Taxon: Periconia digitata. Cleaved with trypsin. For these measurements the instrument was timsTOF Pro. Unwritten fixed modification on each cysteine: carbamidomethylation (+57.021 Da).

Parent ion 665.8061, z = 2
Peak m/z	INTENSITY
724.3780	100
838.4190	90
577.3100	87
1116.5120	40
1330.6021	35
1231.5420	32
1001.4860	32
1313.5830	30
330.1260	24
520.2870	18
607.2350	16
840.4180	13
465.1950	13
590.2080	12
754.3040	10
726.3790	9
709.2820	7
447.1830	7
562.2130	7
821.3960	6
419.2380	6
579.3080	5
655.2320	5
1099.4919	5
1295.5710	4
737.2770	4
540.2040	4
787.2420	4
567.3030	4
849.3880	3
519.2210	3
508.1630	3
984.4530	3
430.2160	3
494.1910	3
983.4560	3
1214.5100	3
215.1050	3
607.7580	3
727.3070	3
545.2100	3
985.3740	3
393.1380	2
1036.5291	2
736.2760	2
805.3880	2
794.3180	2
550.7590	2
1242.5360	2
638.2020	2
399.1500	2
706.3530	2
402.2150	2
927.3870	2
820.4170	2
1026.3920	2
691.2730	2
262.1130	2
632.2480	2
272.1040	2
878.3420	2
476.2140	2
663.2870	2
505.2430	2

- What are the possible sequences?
  VDDYNFGTMLR
Confidence: 99%

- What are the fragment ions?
  - y3, 419.2380
- y4, 520.2870
- y5, 577.3100
- y6, 724.3780
- y7, 838.4190
- y8, 1001.4860
- y9, 1116.5120
- y10, 1231.5420
- b2, 215.1050
- b3, 330.1260
- b5, 607.2350
- b6, 754.3040
- y3-NH3, 402.2150
- y7-H2O, 820.4170
- y7-NH3, 821.3960
- y8-NH3, 984.4530
- y9-NH3, 1099.4919
- y10-NH3, 1214.5100
- y10-NH3²⁺, 607.7580
- b5-NH3, 590.2080
- b6-NH3, 737.2770
- b9-NH3, 1026.3920
- precursor, 1330.6021
- DYN internal, 393.1380
- DDYN internal, 508.1630
- DYNF internal, 540.2040

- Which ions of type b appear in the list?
  b2, b3, b5 and b6.